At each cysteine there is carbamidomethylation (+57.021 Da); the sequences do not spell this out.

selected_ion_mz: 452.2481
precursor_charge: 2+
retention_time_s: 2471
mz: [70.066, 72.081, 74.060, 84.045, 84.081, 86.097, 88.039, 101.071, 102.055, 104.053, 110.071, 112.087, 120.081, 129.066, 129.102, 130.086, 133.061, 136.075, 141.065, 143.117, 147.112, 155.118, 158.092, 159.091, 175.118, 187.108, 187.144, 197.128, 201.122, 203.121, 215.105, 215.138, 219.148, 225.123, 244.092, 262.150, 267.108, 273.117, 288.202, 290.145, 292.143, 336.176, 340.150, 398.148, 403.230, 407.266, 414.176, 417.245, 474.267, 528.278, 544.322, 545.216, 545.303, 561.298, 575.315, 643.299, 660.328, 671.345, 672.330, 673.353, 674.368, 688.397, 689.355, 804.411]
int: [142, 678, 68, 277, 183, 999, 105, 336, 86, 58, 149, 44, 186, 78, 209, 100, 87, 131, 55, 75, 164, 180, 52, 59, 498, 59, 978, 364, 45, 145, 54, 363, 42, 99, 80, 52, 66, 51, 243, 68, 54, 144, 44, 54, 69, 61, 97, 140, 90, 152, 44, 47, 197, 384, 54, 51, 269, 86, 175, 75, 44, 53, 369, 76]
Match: TLQSALDR (0.99)
Modifications: none; Monoisotopic mass: 902.4821 Da; Precursor error: -0.6 ppm; Bonds covered: 6 of 7; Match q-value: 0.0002; Precursor neutral mass: 902.482 Da
Peaks accounted for: a1 (74.060) | imm(Q-NH3) (84.045) | imm(L/I) (86.097) | imm(D) (88.039) | imm(Q) (101.071) | imm(R-NH3) (112.087) | y1-NH3 (158.092) | y1 (175.118) | a2 (187.144) | b2-H2O (197.128) | b2 (215.138) | y2-NH3 (273.117) | y2 (290.145) | y6-H2O²⁺ (336.176) | y3 (403.230) | y4 (474.267) | y5 (561.298) | y6-H2O (671.345) | y6-NH3 (672.330) | y6 (689.355)

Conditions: The sample was obtained from Mytilus edulis. Recorded for this sample: material: digestive gland mitochondria; extract: phosphoprotein enrichment; treatment: normoxic control. Digested with trypsin. Instrument used: Q Exactive.